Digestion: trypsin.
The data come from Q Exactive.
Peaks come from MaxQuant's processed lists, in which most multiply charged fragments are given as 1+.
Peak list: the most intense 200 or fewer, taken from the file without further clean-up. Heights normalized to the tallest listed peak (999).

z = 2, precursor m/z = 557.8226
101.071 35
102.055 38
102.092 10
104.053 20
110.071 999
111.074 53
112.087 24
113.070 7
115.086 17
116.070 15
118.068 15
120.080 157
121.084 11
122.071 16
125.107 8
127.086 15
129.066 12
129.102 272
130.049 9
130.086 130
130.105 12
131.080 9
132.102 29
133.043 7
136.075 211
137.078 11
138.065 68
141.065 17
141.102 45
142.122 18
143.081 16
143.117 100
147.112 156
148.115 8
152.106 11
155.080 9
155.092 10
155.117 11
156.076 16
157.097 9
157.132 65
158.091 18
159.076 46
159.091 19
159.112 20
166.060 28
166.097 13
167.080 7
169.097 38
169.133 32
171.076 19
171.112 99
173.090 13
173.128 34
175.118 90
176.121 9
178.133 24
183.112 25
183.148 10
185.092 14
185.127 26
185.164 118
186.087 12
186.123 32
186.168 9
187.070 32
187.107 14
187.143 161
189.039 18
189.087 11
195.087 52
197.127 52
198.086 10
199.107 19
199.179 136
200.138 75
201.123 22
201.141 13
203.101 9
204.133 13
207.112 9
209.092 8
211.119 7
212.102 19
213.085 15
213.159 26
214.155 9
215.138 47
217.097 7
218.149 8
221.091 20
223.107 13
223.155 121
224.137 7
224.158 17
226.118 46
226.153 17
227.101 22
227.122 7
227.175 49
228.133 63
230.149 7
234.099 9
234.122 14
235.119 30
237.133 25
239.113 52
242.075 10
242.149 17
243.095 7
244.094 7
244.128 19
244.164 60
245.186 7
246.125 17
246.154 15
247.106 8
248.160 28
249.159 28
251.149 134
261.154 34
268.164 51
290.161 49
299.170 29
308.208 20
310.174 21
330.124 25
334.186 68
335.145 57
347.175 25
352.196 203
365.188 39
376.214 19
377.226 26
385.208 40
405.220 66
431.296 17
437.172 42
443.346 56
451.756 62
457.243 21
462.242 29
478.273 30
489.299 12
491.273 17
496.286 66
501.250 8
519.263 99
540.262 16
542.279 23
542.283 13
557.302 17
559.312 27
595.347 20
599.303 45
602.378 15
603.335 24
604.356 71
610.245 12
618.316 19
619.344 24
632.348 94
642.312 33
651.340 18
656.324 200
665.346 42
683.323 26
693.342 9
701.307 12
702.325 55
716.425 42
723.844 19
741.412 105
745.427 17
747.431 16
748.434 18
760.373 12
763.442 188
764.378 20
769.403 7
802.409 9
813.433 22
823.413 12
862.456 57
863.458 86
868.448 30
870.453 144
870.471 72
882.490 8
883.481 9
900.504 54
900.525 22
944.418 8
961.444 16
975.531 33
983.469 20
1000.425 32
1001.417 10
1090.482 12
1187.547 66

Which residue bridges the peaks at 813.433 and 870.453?
With a residue mass of 57.021, glycine (G) matches the gap of 57.020.

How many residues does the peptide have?
Its length is 11 residues.

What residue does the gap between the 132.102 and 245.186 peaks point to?
The interval measures 113.084 and matches leucine or isoleucine (L/I), residue mass 113.084.

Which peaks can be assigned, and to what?
132.102 (y1+), 245.186 (y2+), 496.286 (y5+), 595.347 (y6+), 763.442 (y8+), 900.504 (y9+), 215.138 (b2+), 352.196 (b3+), 813.433 (b8+), 870.453 (b9+), 227.175 (y2-H2O+), 197.127 (b2-H2O+), 334.186 (b3-H2O+), 187.143 (a2+), 228.133 (int(GGI)), 268.164 (int(PAV)), 365.188 (int(AVHG)), 405.220 (int(HPAV)), 462.242 (int(PAVHG)), 519.263 (int(PAVHGG)), 110.071 (immonium H), 111.074 (immonium H isotope)

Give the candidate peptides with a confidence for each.
TLHPAVHGGIL, probability 99%

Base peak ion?
Peak at m/z 110.071, assigned immonium H: the immonium ion of histidine.

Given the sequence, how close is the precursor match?
The calculated m/z comes out at 557.8220, for an error of +1.0 ppm.